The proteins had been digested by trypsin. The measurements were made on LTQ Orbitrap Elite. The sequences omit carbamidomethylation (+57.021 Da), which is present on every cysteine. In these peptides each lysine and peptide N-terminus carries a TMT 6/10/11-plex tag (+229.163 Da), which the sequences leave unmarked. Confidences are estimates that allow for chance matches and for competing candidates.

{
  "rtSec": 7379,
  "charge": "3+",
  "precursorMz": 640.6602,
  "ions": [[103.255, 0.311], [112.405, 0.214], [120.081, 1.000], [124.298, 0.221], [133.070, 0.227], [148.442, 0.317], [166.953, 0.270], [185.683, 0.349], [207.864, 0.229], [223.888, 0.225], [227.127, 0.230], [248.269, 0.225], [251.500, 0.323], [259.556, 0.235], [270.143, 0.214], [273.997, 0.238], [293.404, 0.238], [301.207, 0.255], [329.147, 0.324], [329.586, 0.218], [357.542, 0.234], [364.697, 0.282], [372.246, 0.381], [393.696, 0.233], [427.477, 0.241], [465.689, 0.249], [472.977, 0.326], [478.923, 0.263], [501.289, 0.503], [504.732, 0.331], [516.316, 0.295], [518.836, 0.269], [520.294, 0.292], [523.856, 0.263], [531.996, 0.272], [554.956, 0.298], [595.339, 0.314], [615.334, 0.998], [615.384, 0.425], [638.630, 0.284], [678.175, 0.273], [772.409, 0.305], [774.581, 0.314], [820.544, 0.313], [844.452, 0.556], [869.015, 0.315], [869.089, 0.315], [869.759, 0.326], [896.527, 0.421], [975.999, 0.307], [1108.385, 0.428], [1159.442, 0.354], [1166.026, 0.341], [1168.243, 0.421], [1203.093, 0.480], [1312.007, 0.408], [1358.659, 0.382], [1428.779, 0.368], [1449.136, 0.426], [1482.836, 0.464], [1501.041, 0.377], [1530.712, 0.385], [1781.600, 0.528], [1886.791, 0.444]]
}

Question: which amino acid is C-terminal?
Arginine (R).

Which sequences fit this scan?
AAENFNAENDVEVLR [almost certain]

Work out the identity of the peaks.
120.08 = imm(F), 301.21 = b1, 329.15 = NDV internal, 372.25 = b2, 501.29 = b3, 516.32 = y4, 615.33 = b4, 615.38 = y5, 844.45 = y7, 1530.71 = y13-H2O